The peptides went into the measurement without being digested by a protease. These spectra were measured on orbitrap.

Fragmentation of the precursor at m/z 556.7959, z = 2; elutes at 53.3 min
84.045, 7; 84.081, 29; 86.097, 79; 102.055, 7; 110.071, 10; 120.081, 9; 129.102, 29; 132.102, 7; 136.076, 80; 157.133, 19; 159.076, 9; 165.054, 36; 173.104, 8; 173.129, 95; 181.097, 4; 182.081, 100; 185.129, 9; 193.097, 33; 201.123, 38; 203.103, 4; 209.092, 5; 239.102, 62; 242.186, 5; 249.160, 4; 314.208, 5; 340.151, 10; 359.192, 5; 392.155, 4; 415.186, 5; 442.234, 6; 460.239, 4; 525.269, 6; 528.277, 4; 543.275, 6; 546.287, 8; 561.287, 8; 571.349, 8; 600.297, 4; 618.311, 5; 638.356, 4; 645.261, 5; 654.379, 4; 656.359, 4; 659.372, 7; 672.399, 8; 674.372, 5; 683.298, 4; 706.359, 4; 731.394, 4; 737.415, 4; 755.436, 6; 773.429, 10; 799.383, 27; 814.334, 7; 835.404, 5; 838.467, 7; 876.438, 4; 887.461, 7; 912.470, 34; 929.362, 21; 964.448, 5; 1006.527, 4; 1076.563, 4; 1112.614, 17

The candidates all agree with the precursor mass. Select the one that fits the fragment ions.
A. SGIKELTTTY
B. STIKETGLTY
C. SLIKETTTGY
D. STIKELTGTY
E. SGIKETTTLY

Choice C, SLIKETTTGY. Matched b and y ions by option: 1 for A, 2 for B, 9 for C, 4 for D and 2 for E.

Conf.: 0.99
Marked peaks: 182.081 = y1; 239.102 = y2; 340.151 = y3; 799.383 = y7; 912.470 = y8; 201.123 = b2; 314.208 = b3; 571.349 = b5; 672.399 = b6; 654.379 = b6-18; 755.436 = b7-18; 173.129 = a2; 159.076 = int. TG; 203.103 = int. TT; 242.186 = int. IK; 359.192 = int. KET; 460.239 = int. KETT; 84.045 = imm(E-18); 84.081 = imm(K-17); 86.097 = imm(L/I); 102.055 = imm(E); 136.076 = imm(Y)